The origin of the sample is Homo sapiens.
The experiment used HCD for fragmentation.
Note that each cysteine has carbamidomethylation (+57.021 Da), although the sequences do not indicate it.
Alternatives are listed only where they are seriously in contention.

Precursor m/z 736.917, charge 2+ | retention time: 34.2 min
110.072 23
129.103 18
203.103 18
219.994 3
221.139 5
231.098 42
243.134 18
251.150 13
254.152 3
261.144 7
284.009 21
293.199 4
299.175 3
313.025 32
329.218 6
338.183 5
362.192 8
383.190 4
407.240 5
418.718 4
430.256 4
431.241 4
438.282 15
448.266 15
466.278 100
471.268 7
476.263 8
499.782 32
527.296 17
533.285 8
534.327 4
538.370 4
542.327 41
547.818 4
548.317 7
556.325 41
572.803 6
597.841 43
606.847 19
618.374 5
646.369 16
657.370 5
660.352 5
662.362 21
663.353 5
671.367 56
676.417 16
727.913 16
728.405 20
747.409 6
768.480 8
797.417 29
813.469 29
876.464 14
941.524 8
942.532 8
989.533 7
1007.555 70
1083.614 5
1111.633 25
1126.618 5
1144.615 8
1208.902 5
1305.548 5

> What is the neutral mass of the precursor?
A neutral mass of 1471.819 Da follows from (m/z − 1.00728) × 2.

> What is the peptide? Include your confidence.
* KSLHPIHQGITEL (prob. 0.99)

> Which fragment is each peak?
261.144 y2, 362.192 y3, 660.352 y6, 797.417 y7, 1007.555 y9, 1144.615 y10, 572.803 y10^2, 329.218 b3, 466.278 b4, 676.417 b6, 813.469 b7, 407.240 b7^2, 941.524 b8, 471.268 b8^2, 499.782 b9^2, 1111.633 b10, 556.325 b10^2, 606.847 b11^2, 671.367 b12^2, 243.134 y2-18, 989.533 y9-18, 1126.618 y10-18, 448.266 b4-18, 547.818 b10-17^2, 597.841 b11-18^2, 662.362 b12-18^2, 438.282 a4, 727.913 precursor-18^2, 728.405 precursor-17^2, 203.103 internal TE-28, 231.098 internal TE, 251.150 internal LH, 338.183 internal SLH, 476.263 internal PIHQ, 533.285 internal PIHQG, 646.369 internal PIHQGI, 110.072 immonium H, 942.532 b8 13C